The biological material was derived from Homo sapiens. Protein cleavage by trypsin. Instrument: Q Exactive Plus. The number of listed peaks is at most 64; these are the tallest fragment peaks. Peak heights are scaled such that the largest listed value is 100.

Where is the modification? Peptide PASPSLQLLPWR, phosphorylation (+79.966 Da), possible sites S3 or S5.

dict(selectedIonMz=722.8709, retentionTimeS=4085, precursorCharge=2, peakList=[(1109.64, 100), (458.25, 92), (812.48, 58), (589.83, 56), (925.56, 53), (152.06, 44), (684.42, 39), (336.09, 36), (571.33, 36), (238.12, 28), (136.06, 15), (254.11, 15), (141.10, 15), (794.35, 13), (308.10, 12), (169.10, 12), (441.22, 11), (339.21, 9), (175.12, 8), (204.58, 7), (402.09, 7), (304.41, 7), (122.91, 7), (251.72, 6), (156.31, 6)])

Modification at S3 explains b3 at 336.09 and y9 at 1109.64; modification at S5 does not. site: S3 | peptide: PAS[+79.9663]PSLQLLPWR.

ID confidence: 0.99
Peak labels:
| m/z | ion |
|---|---|
| 141.10 | a2 |
| 169.10 | b2 |
| 175.12 | y1 |
| 238.12 | b3-98 |
| 308.10 | a3 |
| 336.09 | b3 |
| 441.22 | y3-17 |
| 458.25 | y3 |
| 571.33 | y4 |
| 589.83 | y10-98(2+) |
| 684.42 | y5 |
| 812.48 | y6 |
| 925.56 | y7 |
| 1109.64 | y9 |